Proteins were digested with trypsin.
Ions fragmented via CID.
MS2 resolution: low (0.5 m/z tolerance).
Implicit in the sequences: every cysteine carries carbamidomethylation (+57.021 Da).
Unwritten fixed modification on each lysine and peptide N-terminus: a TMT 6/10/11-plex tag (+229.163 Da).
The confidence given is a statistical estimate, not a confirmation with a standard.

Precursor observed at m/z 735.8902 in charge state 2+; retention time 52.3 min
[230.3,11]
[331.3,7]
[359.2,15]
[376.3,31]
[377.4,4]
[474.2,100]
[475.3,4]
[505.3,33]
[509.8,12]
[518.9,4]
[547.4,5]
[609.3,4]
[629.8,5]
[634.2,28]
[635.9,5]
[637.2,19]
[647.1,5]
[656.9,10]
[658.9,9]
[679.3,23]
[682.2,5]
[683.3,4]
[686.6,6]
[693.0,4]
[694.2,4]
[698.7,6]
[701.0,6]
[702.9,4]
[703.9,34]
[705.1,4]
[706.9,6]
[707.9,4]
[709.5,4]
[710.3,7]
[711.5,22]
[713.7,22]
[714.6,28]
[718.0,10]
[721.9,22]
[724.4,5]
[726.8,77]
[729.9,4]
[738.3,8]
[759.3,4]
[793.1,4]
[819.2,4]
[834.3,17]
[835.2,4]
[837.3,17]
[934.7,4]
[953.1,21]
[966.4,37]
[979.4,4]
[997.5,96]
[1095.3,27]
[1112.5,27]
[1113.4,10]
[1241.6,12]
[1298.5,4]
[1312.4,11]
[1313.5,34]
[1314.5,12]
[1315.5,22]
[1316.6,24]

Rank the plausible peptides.
1. EDYTVEEK (confidence 99%)

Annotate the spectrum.
376.3 y1
505.3 y2
634.2 y3
834.3 y5
997.5 y6
1112.5 y7
359.2 b1
474.2 b2
637.2 b3
738.3 b4
837.3 b5
966.4 b6
1095.3 b7
979.4 y6-H2O
331.3 a1
609.3 a3
710.3 a4
726.8 prec-H2O 2+
377.4 y1 iso1
475.3 b2 iso1
835.2 y5 iso1
1113.4 y7 iso1

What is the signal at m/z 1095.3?
The peak at m/z 1095.3 is the ion b7, which here means the first 7 residues (EDYTVEE), charge 1+.

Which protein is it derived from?
E3 ubiquitin-protein ligase RNF115 (Rnf115, Q9D0C1), residues 234 to 241.